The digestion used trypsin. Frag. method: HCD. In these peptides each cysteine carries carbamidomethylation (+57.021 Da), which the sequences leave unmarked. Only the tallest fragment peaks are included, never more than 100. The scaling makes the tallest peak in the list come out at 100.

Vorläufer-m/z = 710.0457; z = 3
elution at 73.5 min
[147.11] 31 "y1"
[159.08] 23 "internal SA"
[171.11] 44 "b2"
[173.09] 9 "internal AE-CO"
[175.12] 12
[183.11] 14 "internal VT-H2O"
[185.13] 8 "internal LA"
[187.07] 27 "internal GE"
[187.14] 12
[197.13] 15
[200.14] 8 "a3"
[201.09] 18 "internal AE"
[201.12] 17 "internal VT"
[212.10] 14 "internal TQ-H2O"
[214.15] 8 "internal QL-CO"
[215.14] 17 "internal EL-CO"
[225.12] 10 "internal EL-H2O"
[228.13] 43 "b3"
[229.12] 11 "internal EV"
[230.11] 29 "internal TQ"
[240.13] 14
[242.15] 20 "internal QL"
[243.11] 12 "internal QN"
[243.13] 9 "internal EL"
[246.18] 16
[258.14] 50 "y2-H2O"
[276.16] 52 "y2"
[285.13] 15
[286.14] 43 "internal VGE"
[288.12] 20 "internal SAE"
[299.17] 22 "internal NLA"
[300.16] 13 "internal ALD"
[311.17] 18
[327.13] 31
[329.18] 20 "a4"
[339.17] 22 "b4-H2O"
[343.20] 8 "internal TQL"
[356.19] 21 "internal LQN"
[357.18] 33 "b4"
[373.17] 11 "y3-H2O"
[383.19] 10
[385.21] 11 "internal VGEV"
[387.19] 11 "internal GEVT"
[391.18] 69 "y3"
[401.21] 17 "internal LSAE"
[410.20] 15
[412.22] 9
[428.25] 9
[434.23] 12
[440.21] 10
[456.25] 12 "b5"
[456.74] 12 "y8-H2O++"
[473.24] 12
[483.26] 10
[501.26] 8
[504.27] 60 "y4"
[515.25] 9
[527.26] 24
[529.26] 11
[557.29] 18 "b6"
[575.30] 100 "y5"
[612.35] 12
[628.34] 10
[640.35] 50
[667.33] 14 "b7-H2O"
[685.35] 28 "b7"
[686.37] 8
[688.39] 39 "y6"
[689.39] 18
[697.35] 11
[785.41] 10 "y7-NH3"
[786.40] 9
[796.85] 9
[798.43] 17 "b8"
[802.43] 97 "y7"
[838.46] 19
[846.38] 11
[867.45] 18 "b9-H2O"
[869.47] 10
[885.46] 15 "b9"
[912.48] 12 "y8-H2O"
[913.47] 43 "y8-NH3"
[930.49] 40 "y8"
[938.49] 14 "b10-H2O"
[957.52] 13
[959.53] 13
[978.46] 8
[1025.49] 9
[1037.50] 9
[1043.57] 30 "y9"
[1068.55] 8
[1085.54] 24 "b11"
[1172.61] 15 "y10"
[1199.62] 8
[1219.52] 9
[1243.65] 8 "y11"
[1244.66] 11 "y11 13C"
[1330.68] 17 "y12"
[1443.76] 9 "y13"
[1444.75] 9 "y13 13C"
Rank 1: AVGEVTQLSAELQNLALDEK
Reliability: almost certain
Modifications: none; Calculated monoisotopic mass: 2127.1059 Da; Error: +4.4 ppm; Order not shown by the fragments: A1-V2